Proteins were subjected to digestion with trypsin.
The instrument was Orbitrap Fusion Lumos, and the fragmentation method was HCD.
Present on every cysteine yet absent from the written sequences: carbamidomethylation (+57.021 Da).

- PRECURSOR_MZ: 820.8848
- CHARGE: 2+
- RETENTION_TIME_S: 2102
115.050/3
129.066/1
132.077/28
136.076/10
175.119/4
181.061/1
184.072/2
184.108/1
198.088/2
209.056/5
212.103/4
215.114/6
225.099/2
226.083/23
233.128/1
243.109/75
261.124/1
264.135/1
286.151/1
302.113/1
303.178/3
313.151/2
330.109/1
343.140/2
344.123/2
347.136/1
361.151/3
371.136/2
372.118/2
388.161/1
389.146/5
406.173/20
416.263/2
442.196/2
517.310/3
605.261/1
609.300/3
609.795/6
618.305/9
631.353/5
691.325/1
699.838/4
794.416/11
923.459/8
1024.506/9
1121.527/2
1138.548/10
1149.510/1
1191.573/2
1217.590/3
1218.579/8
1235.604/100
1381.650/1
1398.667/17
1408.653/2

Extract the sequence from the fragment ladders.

Precursor neutral mass is 1639.755 Da (m/z 820.8848, charge state 2+).

The y ions, taken from the C-terminus, build up from water plus a proton (19.018):
y1 175.119: +156.101 = R
y2 303.178: +128.059 = Q
y3 416.263: +113.085 = L/I
y4 517.310: +101.047 = T
y5 631.353: +114.043 = N
y6 794.416: +163.063 = Y
y7 923.459: +129.043 = E
y8 1024.506: +101.047 = T
y9 1138.548: +114.042 = N
y10 1235.604: +97.056 = P
y11 1398.667: +163.063 = Y
Delta mass, final y ion to intact peptide (MH+): 242.10 = a gap that could be N + Q

b ions read from the N-terminal end; the starting point is a proton (1.007):
b2 243.109: +242.102 = a gap that could be N + Q
b3 406.173: +163.064 = Y

Reading, N- to C-terminus: <242.102>YPNTEYNTLQR (unresolved stretches are given as masses). L = Leu or Ile.

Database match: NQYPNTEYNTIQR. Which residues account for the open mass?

NQ accounts for the 242.102 gap (calc. 242.102).
Total: 1639.759 Da calculated, 1639.755 Da from the precursor.

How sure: firm, 99%
Assigned peaks:
y1 +R: 175.119
y2 +Q: 303.178
y3 +I: 416.263
y4 +T: 517.310
y5 +N: 631.353
y6 +Y: 794.416
y7 +E: 923.459
y8 +T: 1024.506
y9 +N: 1138.548
y10 +P: 1235.604
y10 2+: 618.305
y11 +Y: 1398.667
y11 2+: 699.838
b2 +NQ: 243.109
b3 +Y: 406.173
y2-NH3: 286.151
y9-NH3: 1121.527
y10-H2O: 1217.590
y10-NH3: 1218.579
y10-H2O 2+: 609.300
y10-NH3 2+: 609.795
y11-NH3: 1381.650
y11-NH3 2+: 691.325
b2-H2O: 225.099
b2-NH3: 226.083
b3-H2O: 388.161
b3-NH3: 389.146
a2: 215.114
PN-CO internal: 184.108
PN internal: 212.103
YP-CO internal: 233.128
YP internal: 261.124
PNT internal: 313.151
PNTE internal: 442.196
PNTEY internal: 605.261
Y immonium: 136.076